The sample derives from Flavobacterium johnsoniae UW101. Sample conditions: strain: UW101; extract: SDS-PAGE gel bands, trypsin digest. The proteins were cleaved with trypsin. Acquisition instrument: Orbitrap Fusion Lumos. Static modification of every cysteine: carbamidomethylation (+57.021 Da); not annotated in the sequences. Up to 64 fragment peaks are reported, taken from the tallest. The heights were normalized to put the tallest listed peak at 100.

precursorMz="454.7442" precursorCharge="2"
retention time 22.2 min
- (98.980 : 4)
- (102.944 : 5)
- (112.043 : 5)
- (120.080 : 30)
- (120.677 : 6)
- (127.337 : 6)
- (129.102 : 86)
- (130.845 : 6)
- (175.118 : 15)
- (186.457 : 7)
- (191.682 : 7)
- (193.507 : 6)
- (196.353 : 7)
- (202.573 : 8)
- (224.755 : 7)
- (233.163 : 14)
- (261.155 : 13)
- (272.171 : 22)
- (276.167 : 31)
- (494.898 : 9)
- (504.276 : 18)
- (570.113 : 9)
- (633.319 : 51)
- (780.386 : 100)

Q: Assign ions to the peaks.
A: 120.080 [imm F] | 175.118 [y1] | 276.167 [b2] | 504.276 [b4] | 633.319 [b5] | 780.386 [y6]

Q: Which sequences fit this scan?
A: KFEVETR
Probability: 0.99
Next best: n/a

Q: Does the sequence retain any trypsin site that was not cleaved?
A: The missed-cleavage count is 1, with no cut after K1.

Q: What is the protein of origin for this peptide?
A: Anti-FecI sigma factor, FecR (Fjoh_0161, A5FNL5), residues 153 to 159.

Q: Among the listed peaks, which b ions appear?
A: b2, b4 and b5.

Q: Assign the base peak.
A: The peak at m/z 780.386 belongs to y6, i.e. the last 6 residues (FEVETR), charge 1+.